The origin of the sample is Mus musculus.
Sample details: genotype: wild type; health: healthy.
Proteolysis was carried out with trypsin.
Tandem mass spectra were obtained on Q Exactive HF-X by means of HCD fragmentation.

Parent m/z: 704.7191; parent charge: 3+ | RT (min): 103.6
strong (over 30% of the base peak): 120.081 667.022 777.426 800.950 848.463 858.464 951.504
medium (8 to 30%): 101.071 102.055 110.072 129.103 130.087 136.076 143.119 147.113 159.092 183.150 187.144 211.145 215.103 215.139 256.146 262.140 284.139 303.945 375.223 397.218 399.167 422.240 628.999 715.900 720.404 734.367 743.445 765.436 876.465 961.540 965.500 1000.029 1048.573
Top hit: LPWDAVGRLEVGTETIIDK
Confidence: firm
Runners-up: -
Modifications: none; Molecular formula: C95H154N24O30; Calculated monoisotopic mass: 2111.1263 Da; Matched intensity: 64%; Backbone bonds with an ion: 10 of 18; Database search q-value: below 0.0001; Measured neutral mass: 2111.135 Da
Interpreted peaks: y1 at 147.113; y2 at 262.140; y3 at 375.223; y8 at 876.465; y13^2 at 715.900; y14^2 at 765.436; y15^2 at 800.950; y16^2 at 858.464; y17^2 at 951.504; y18^2 at 1000.029; y18^3 at 667.022; b2 at 211.145; y1-H2O at 129.103; y1-NH3 at 130.087; a2 at 183.150; internal TI-CO at 187.144; internal TI at 215.139; internal PW-CO at 256.146; internal PW at 284.139; internal PWD at 399.167; E immonium at 102.055; W immonium at 159.092
Looks chimeric with: VDFSLAGALNAGFK/2 at m/z 705.38, with b2 at 215.103; y4 at 422.240; y7 at 720.404; y8 at 777.426; y9 at 848.463; y11 at 1048.573